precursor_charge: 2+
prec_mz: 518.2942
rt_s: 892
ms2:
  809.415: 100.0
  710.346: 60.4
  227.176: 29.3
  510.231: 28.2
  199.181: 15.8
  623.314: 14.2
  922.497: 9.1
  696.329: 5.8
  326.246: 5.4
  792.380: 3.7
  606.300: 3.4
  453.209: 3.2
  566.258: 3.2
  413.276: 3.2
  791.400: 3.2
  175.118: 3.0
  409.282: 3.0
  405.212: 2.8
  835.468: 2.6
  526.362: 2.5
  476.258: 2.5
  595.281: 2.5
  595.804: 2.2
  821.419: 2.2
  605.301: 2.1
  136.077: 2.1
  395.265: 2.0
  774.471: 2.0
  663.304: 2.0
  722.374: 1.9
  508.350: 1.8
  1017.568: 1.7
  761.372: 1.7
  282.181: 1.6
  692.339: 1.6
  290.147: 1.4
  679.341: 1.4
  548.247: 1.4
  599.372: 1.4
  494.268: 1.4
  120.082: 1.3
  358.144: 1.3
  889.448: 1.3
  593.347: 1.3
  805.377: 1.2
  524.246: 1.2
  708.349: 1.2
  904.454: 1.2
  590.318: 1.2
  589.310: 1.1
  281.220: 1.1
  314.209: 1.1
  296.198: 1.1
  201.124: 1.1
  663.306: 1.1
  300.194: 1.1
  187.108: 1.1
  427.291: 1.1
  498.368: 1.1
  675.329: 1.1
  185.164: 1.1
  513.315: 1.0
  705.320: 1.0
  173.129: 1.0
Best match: LLVSLGYDR
Estimated probability: 0.99
Modified residues: none
Chemical formula: C47H78N12O14
Theoretical neutral mass: 1034.5760 Da
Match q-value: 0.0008
From protein: Ribonucleoside-diphosphate reductase small chain (RNR2, O15910)
Measured neutral mass: 1034.574 Da
Ion assignments: 136.077 Imm-Y, 173.129 int. SL-CO, 175.118 y(1), 187.108 int. VS, 199.181 a(2), 201.124 int. SL, 227.176 b(2), 282.181 int. LVS-H2O, 290.147 y(2), 300.194 int. LVS, 326.246 b(3), 395.265 b(4)-H2O, 405.212 y(7)^2, 413.276 b(4), 453.209 y(3), 498.368 a(5), 508.350 b(5)-H2O, 510.231 y(4), 526.362 b(5), 605.301 y(5)-H2O, 623.314 y(5), 692.339 y(6)-H2O, 710.346 y(6), 791.400 y(7)-H2O, 792.380 y(7)-NH3, 809.415 y(7), 922.497 y(8)

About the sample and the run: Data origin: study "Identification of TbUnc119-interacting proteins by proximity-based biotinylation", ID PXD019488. The sample was taken from Trypanosoma brucei. Conditions of this sample: strain: procyclic form; material: cells; genotype: N-terminal BioID2 fusion of TbUnc119 (3HA-BioID2-TbUnc119), cumate-inducible; treatment: proximity biotinylation bait: TbUnc119; extract: streptavidin affinity-purified biotinylated proteins, on-bead trypsin digest. The proteins underwent trypsin digestion. The instrument in this experiment was TripleTOF 5600.